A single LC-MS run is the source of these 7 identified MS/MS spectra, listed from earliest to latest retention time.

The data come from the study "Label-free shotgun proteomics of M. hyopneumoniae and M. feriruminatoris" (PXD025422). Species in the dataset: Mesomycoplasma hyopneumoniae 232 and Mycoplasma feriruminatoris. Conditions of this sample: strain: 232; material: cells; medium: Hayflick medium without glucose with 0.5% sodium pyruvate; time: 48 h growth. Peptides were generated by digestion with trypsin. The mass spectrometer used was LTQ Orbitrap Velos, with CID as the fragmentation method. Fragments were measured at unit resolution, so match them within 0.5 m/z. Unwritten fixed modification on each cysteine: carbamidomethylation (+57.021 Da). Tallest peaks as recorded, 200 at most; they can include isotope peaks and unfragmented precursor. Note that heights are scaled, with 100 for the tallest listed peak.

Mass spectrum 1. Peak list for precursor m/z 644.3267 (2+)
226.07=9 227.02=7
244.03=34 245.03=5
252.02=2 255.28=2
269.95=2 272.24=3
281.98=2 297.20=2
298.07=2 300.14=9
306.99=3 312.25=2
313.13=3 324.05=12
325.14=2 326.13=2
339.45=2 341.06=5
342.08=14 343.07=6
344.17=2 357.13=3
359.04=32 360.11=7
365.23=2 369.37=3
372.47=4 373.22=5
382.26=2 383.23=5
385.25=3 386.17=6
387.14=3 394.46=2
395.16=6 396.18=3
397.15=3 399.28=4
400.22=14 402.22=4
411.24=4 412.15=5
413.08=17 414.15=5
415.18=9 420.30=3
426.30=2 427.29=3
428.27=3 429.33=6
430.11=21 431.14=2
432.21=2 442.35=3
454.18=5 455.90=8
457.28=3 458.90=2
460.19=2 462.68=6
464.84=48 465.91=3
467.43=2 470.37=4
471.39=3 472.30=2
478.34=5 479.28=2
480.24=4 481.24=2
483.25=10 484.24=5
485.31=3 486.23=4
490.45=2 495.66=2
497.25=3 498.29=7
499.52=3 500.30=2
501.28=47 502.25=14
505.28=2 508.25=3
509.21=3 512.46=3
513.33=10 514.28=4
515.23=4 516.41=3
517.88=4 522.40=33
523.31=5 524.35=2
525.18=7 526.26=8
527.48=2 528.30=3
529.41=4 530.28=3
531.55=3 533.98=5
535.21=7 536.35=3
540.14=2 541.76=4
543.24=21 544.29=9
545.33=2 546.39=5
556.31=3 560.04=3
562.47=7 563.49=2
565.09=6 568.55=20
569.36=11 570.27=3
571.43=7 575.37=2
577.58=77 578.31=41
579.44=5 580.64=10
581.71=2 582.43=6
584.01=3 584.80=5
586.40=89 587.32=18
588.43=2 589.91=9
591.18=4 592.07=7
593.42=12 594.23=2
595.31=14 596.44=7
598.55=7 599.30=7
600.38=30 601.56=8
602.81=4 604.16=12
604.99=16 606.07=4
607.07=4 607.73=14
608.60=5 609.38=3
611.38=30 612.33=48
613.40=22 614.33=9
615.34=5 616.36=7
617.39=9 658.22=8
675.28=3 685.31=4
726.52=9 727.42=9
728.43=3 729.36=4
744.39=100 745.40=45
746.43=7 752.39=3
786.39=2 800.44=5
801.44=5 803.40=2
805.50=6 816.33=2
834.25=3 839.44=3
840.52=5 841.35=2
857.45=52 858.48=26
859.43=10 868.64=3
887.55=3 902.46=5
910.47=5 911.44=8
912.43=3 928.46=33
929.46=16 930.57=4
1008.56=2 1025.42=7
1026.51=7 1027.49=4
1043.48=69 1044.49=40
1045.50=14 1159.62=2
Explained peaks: 400.22 is y3 +RPK | 501.28 is y4 +T | 744.39 is y6 +DQ | 857.45 is y7 +L | 928.46 is y8 +A | 464.84 is y8²⁺ | 1043.48 is y9 +D | 586.40 is y10²⁺ +Q | 359.04 is b3 +DQD | 430.11 is b4 +A | 543.24 is b5 +L | 658.22 is b6 +D | 483.25 is y4-H2O | 612.33 is y5-NH3 | 839.44 is y7-H2O | 910.47 is y8-H2O | 455.90 is y8-H2O²⁺ | 341.06 is b3-H2O | 342.08 is b3-NH3 | 412.15 is b4-H2O | 413.08 is b4-NH3 | 525.18 is b5-H2O | 226.07 is b2-H2O or y2-H2O | 244.03 is b2 or y2 | 513.33 is y9-H2O²⁺ or b9-H2O²⁺ | 522.40 is y9²⁺ or b9²⁺ | 360.11 is b3+i | 414.15 is b4-NH3+i | 431.14 is b4+i | 502.25 is y4+i | 544.29 is b5+i | 613.40 is y5-NH3+i | 745.40 is y6+i | 858.48 is y7+i | 929.46 is y8+i | 1044.49 is y9+i
Peptide: DQDALDQTRPK with an M+1 precursor 0.90

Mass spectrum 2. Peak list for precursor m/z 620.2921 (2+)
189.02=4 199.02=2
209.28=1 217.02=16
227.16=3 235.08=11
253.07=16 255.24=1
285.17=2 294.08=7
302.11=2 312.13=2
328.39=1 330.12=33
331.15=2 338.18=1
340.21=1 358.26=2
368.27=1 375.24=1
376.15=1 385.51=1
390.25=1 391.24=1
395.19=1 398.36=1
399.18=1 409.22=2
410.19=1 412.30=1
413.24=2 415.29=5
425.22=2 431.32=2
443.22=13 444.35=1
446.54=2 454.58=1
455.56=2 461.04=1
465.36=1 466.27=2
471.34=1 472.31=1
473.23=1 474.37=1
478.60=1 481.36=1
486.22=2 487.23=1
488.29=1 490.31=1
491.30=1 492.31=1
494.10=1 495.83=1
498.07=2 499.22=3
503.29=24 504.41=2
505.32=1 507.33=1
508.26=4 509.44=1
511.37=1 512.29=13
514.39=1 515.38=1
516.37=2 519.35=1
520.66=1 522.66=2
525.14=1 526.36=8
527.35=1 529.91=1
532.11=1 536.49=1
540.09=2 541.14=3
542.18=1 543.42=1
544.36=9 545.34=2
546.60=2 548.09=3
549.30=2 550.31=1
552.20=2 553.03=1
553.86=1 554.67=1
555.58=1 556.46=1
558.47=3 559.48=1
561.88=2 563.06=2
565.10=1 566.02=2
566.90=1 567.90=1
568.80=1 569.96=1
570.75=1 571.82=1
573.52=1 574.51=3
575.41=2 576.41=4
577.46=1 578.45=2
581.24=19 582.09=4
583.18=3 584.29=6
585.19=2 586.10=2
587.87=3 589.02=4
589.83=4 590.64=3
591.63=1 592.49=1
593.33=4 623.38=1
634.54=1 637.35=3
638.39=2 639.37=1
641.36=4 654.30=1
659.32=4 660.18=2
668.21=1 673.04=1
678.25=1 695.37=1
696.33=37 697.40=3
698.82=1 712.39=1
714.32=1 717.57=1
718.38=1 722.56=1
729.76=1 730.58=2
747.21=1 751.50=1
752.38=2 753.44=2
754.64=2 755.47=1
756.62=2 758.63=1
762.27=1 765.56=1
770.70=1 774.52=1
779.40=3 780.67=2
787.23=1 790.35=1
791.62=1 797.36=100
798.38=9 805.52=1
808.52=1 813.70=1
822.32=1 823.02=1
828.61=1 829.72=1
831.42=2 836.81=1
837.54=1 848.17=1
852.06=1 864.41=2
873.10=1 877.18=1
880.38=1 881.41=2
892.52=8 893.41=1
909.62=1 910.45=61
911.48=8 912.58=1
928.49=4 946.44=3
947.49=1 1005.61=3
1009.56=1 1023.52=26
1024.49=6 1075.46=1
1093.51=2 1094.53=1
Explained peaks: 294.08 is y2 +FK | 466.27 is y4 +GD | 581.24 is y5 +N(deam) | 696.33 is y6 +D | 797.36 is y7 +T | 910.45 is y8 +L | 1023.52 is y9 +I | 512.29 is y9²⁺ | 217.02 is b2 +SE | 330.12 is b3 +I | 443.22 is b4 +L | 544.36 is b5 +T | 659.32 is b6 +D | 946.44 is b9 +N(deam)GD | 1093.51 is b10 +F | 779.40 is y7-H2O | 503.29 is y9-H2O²⁺ | 312.13 is b3-H2O | 425.22 is b4-H2O | 526.36 is b5-H2O | 641.36 is b6-H2O | 928.49 is b9-H2O | 189.02 is a2 | 415.29 is a4 | 444.35 is b4+i | 527.35 is b5-H2O+i | 545.34 is b5+i | 582.09 is y5+i | 660.18 is b6+i | 697.40 is y6+i | 798.38 is y7+i | 911.48 is y8+i | 947.49 is b9+i | 1024.49 is y9+i | 1094.53 is b10+i
Peptide: SEILTDN(deam)GDFK 0.99

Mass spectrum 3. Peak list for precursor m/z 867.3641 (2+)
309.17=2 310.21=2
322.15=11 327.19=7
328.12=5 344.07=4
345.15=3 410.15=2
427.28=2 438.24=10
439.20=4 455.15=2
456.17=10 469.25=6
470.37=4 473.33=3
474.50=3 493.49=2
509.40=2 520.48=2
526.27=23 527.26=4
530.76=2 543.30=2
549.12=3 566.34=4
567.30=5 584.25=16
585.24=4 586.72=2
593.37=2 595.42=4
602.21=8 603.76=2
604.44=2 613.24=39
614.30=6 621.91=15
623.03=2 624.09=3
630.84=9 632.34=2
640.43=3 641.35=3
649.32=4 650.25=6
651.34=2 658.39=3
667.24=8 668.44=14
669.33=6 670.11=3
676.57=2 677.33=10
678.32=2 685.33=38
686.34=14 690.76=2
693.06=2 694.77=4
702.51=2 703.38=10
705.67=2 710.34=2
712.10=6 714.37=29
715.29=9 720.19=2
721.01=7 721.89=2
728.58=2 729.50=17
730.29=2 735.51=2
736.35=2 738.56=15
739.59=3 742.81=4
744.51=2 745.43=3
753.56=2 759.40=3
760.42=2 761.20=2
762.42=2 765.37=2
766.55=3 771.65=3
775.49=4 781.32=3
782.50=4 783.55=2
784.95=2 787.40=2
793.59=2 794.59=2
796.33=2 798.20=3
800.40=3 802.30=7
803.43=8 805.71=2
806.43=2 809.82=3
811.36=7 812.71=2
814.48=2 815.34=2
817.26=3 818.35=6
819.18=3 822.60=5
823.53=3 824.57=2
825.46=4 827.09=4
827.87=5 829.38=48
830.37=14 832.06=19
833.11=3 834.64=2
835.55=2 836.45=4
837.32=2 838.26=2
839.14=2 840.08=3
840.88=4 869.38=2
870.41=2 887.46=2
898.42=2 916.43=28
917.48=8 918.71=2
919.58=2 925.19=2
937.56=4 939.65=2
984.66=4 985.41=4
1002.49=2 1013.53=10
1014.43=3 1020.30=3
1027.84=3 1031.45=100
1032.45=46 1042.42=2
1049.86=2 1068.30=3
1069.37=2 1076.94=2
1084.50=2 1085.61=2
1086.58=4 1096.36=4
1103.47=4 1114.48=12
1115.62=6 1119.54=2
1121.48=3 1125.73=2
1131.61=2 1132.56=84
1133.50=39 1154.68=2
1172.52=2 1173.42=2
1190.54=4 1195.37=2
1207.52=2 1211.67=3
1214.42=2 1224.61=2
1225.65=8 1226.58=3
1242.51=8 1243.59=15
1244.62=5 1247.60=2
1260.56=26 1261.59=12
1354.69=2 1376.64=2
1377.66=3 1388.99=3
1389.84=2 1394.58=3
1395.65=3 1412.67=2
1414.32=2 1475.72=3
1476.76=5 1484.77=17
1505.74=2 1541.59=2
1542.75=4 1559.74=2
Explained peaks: 322.15 is y2 +FR | 469.25 is y3 +F | 526.27 is y4 +G | 613.24 is y5 +S | 714.37 is y6 +T | 829.38 is y7 +D | 916.43 is y8 +S | 1031.45 is y9 +N(deam) | 1132.56 is y10 +T | 1260.56 is y11 +Q | 630.84 is y11²⁺ | 1475.72 is y13 +SQ | 738.56 is y13²⁺ | 602.21 is b5 | 703.38 is b6 +T | 818.35 is b7 +N(deam) | 1020.30 is b9 +SD | 1121.48 is b10 +T | 811.36 is y7-H2O | 898.42 is y8-H2O | 1013.53 is y9-H2O | 1114.48 is y10-H2O | 1242.51 is y11-H2O | 1243.59 is y11-NH3 | 621.91 is y11-H2O²⁺ | 729.50 is y13-H2O²⁺ | 456.17 is b4-H2O | 584.25 is b5-H2O | 685.33 is b6-H2O | 800.40 is b7-H2O | 1103.47 is b10-H2O | 1190.54 is b11-H2O | 1394.58 is b13-H2O | 527.26 is y4+i | 614.30 is y5+i | 715.29 is y6+i | 819.18 is b7+i | 830.37 is y7+i | 917.48 is y8+i | 1032.45 is y9+i | 1115.62 is y10-H2O+i | 1133.50 is y10+i | 1244.62 is y11-NH3+i | 1261.59 is y11+i | 1395.65 is b13-H2O+i
Peptide: EESQQTN(deam)SDTSGFFR 0.99

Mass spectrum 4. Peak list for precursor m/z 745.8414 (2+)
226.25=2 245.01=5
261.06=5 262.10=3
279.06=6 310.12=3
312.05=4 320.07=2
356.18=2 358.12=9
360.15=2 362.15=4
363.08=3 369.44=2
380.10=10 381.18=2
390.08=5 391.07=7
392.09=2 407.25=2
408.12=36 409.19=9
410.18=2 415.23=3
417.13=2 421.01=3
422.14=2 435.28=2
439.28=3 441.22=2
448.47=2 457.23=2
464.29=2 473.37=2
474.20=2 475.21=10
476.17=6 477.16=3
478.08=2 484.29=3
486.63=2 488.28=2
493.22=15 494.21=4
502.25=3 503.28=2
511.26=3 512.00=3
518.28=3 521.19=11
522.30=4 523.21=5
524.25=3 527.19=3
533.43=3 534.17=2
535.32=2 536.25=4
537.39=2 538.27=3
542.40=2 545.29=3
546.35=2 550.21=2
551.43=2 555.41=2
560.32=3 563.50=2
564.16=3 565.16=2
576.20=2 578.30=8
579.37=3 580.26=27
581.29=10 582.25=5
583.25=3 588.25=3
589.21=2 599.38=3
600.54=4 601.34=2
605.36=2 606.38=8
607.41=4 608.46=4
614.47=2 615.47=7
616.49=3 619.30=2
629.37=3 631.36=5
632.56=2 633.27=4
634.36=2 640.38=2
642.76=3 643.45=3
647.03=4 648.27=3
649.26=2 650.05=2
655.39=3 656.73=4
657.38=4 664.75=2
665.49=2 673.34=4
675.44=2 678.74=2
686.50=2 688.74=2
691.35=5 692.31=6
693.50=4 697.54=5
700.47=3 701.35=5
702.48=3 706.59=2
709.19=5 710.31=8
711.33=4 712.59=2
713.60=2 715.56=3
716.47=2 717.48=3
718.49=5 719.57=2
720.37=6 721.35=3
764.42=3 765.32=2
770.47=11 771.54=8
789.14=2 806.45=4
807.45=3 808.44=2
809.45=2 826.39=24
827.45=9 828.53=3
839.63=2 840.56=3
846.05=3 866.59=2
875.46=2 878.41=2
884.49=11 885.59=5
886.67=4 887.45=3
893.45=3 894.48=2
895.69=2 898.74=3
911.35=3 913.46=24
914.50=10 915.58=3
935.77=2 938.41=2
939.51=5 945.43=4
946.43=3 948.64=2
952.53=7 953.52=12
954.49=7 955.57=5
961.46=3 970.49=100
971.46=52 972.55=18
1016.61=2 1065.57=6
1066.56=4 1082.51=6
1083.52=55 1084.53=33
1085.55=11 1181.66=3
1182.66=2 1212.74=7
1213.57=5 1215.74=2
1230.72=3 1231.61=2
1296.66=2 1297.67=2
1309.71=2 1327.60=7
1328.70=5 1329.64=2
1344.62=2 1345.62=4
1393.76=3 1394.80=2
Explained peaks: 523.21 is y4 | 580.26 is y5 +G | 826.39 is y7 +VF | 913.46 is y8 +S | 970.49 is y9 +G | 1083.52 is y10 +I | 279.06 is b2 +YN(deam) | 521.19 is b4 +EI | 578.30 is b5 +G | 764.42 is b7 +SV | 911.35 is b8 +F | 1344.62 is b12 | 710.31 is y6-NH3 | 953.52 is y9-NH3 | 390.08 is b3-H2O | 391.07 is b3-NH3 | 380.10 is a3 | 493.22 is a4 | 408.12 is b3 or y3 | 392.09 is b3-NH3+i | 522.30 is b4+i | 579.37 is b5+i | 581.29 is y5+i | 711.33 is y6-NH3+i | 827.45 is y7+i | 914.50 is y8+i | 954.49 is y9-NH3+i | 971.46 is y9+i | 1084.53 is y10+i
Peptide: YN(deam)EIGSVFGDFNK 0.85; alternatively none of these 0.15

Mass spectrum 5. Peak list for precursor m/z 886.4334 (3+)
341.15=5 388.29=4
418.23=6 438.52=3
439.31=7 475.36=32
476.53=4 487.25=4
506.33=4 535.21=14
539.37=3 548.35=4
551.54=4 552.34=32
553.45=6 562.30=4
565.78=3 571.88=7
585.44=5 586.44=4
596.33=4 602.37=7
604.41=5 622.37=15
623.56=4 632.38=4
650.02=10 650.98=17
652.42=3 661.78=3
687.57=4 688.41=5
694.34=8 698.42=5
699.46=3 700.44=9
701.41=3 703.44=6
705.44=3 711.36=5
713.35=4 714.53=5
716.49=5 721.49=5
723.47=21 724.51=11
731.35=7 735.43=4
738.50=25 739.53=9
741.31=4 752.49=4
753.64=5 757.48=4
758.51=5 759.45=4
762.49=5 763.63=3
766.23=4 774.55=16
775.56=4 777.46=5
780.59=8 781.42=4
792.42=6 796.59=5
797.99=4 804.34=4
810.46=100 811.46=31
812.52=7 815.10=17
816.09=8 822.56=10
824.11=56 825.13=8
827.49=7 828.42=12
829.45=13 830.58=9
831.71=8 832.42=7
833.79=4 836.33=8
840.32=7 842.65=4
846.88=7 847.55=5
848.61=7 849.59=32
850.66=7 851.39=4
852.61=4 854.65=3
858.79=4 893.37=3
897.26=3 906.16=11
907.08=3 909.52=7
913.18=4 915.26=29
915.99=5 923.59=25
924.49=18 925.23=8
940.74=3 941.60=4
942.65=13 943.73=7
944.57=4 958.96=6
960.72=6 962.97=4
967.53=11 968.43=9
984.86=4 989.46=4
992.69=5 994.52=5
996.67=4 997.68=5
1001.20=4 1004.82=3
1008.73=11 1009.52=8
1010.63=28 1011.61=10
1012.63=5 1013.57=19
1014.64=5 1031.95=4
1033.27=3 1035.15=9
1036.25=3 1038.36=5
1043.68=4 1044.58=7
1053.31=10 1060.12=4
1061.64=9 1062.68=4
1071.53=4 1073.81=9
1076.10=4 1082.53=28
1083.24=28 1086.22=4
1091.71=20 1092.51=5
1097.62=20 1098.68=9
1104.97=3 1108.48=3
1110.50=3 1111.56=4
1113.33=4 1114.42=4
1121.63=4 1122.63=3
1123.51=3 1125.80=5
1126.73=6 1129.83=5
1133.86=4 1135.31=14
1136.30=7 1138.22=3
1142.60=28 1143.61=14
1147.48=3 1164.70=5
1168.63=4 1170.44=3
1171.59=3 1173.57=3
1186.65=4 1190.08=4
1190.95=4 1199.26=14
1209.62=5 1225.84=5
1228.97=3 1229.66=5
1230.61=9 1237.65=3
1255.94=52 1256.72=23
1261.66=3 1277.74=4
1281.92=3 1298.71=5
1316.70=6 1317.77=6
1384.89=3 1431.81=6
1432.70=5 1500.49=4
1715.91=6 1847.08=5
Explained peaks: 388.29 is y3 +QLK | 475.36 is y4 +S | 622.37 is y5 +F | 723.47 is y6 +T | 810.46 is y7 +S | 923.59 is y8 +I | 1010.63 is y9 +S | 1097.62 is y10 +S | 822.56 is y15²⁺ | 1053.31 is y18²⁺ +WQF | 439.31 is b4 | 552.34 is b5 +I | 738.50 is b6 +W | 1013.57 is b8 +QF | 1142.60 is b9 +E | 1229.66 is b10 +S | 1316.70 is b11 +S | 780.59 is b13²⁺ +DQ | 824.11 is b14²⁺ +S | 967.53 is b17²⁺ +SIS | 1091.71 is b19²⁺ +TF | 1135.31 is b20²⁺ +S | 1199.26 is b21²⁺ +Q | 1255.94 is b22²⁺ +L | 650.02 is b11-H2O²⁺ | 815.10 is b14-H2O²⁺ | 915.26 is b16-H2O²⁺ | 1082.53 is b19-H2O²⁺ | 476.53 is y4+i | 553.45 is b5+i | 623.56 is y5+i | 724.51 is y6+i | 739.53 is b6+i | 811.46 is y7+i | 924.49 is y8+i | 1011.61 is y9+i | 1014.64 is b8+i | 1098.68 is y10+i | 1143.61 is b9+i | 1317.77 is b11+i
Peptide: NPVQIWQFESSDQSSISTFSQLK with an M+1 precursor 0.85; alternatively NPVQIWQFESSDQ(deam)SSISTFSQLK 0.05

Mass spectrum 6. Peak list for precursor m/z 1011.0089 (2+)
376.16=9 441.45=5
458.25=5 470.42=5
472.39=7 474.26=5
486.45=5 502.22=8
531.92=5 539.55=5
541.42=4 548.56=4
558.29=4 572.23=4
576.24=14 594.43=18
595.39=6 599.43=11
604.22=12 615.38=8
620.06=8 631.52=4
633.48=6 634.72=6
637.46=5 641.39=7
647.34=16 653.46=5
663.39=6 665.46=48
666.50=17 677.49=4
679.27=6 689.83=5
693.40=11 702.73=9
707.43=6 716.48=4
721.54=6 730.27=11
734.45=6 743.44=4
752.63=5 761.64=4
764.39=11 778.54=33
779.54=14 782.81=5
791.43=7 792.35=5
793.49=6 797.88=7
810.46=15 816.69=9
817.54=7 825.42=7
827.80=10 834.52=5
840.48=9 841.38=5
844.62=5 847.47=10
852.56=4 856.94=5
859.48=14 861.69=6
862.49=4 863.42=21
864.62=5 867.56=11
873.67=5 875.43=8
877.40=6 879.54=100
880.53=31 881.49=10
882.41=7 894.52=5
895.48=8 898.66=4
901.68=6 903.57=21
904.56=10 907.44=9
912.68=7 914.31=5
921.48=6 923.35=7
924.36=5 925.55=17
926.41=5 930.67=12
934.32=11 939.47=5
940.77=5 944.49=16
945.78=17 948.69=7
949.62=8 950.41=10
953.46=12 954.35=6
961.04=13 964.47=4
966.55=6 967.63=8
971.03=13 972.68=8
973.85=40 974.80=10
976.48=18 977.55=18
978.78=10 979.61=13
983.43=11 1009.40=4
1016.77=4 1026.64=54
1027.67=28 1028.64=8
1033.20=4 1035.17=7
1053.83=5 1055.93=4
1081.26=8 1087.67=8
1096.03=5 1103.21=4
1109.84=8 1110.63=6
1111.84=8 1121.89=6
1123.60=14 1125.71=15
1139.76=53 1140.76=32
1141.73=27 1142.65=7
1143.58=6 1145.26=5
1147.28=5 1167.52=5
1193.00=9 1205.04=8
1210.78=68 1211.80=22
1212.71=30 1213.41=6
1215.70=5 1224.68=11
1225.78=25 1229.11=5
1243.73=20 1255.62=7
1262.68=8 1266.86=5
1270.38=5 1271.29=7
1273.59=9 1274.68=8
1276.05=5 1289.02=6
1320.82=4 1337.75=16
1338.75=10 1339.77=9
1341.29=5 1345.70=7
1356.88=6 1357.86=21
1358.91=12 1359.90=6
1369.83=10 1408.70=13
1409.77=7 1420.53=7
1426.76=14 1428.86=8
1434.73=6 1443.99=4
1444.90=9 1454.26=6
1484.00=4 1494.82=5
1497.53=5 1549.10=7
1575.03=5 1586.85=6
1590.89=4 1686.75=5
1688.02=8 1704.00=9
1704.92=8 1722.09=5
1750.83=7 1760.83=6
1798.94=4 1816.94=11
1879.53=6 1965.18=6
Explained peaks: 594.43 is y5 | 665.46 is y6 +A | 778.54 is y7 +I | 879.54 is y8 +T | 1026.64 is y9 +F | 1139.76 is y10 +L | 1210.78 is y11 +A | 1357.86 is y12 +F | 1444.90 is y13 +S | 925.55 is y16²⁺ +EM(ox)E | 576.24 is b5 | 663.39 is b6 +S | 810.46 is b7 +F | 881.49 is b8 +A | 1426.76 is b13 | 1816.94 is b16 +NYL | 558.29 is b5-H2O | 863.42 is b8-H2O | 976.48 is b9-H2O | 1123.60 is b10-H2O | 1224.68 is b11-H2O | 1337.75 is b12-H2O | 1408.70 is b13-H2O | 1798.94 is b16-H2O | 1704.00 is b15 or y15-NH3 | 595.39 is y5+i | 666.50 is y6+i | 779.54 is y7+i | 880.53 is y8+i | 882.41 is b8+i | 1027.67 is y9+i | 1140.76 is y10+i | 1211.80 is y11+i | 1338.75 is b12-H2O+i | 1358.91 is y12+i | 1409.77 is b13-H2O+i
Peptide: AVEM(ox)ESFALFTIANYLGK with an M+1 precursor 0.99

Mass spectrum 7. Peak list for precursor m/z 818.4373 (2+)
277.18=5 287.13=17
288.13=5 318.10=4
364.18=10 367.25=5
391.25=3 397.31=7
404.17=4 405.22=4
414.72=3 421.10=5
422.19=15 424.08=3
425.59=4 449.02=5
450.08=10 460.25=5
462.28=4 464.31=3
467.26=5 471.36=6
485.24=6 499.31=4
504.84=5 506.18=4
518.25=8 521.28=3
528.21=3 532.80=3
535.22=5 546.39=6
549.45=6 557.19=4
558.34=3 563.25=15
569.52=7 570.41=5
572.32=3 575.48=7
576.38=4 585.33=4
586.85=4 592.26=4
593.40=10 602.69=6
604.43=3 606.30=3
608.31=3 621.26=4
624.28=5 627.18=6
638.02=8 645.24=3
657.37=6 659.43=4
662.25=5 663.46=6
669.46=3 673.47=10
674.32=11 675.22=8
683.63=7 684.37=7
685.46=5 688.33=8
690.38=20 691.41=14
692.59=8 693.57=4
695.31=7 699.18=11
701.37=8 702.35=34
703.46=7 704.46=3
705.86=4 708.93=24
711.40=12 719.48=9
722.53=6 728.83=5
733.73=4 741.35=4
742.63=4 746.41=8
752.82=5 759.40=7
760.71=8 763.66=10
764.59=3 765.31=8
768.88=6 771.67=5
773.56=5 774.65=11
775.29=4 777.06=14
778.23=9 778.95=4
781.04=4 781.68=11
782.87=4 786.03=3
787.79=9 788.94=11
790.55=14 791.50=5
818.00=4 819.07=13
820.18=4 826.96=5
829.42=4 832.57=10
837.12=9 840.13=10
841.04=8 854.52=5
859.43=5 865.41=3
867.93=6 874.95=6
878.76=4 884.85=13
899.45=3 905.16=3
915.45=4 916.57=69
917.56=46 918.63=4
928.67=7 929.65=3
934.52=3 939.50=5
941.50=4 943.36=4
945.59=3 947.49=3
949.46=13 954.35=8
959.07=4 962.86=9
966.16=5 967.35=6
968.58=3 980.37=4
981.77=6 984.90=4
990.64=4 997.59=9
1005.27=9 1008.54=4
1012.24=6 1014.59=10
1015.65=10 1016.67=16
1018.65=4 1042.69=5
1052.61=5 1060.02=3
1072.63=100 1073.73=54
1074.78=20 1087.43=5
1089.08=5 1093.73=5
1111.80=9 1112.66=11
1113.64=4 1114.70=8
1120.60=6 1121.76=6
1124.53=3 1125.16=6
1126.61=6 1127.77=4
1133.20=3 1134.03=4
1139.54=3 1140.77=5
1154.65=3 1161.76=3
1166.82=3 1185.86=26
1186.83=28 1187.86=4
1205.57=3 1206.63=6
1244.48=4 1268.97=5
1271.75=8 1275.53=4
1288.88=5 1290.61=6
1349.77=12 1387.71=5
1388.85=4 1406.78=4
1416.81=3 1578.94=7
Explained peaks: 460.25 is y4 | 690.38 is y6 +DD | 916.57 is y8 +LI | 1015.65 is y9 +V | 1072.63 is y10 +G | 1185.86 is y11 +I | 593.40 is y11²⁺ | 287.13 is b3 +NDG | 450.08 is b4 +Y | 563.25 is b5 +I | 719.48 is b7 +GV | 832.57 is b8 +L | 945.59 is b9 +I | 997.59 is y9-H2O | 701.37 is b7-H2O | 702.35 is b7-NH3 | 422.19 is a4 | 592.26 is a6 | 917.56 is y8+i | 1073.73 is y10+i
Peptide: NDGYIGVLIDDLVTK with an M+1 precursor 0.99